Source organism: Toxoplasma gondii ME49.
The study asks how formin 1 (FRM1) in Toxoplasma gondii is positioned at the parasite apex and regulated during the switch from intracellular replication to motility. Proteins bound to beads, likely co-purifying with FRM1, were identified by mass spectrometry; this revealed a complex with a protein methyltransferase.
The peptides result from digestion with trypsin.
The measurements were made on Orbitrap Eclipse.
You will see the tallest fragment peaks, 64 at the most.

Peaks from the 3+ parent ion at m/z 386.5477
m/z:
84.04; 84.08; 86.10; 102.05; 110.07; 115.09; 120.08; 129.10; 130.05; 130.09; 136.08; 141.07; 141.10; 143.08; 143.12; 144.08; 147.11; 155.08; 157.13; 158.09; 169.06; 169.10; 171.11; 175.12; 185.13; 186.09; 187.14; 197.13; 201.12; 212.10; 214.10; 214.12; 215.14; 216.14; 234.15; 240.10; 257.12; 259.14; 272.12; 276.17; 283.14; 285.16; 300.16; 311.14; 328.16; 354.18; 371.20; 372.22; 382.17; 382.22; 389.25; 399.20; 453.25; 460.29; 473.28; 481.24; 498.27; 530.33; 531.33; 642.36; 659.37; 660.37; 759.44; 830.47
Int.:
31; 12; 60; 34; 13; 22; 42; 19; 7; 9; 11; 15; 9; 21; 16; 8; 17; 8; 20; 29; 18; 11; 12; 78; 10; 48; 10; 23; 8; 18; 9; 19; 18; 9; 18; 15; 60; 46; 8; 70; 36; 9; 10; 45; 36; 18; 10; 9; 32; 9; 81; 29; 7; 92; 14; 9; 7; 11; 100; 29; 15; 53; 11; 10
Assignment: ANAAAVEAAITR
Confidence: 0.99
Formula: C48H84N16O17
Calculated monoisotopic mass: 1156.6200 Da
Explained intensity: 76%
Source protein: Uncharacterized protein (TGME49_323100, S8G8C4)
Labelled peaks:
* 84.04 = imm. E-18
* 86.10 = imm. L/I
* 102.05 = imm. E
* 115.09 = int AA-28
* 143.08 = int AA
* 143.12 = int AV-28
* 157.13 = int AI-28
* 158.09 = a2
* 169.06 = b2-17
* 171.11 = int AV
* 175.12 = y1
* 185.13 = int AI
* 186.09 = b2
* 187.14 = int IT-28
* 197.13 = int IT-18
* 214.12 = int AAA
* 215.14 = int IT
* 240.10 = b3-17
* 257.12 = b3
* 259.14 = y2-17
* 272.12 = int EAA
* 276.17 = y2
* 311.14 = b4-17
* 328.16 = b4
* 372.22 = y3-17
* 382.17 = b5-17
* 389.25 = y3
* 399.20 = b5
* 460.29 = y4
* 481.24 = b6-17
* 498.27 = b6
* 531.33 = y5
* 642.36 = y6-18
* 660.37 = y6
* 759.44 = y7
* 830.47 = y8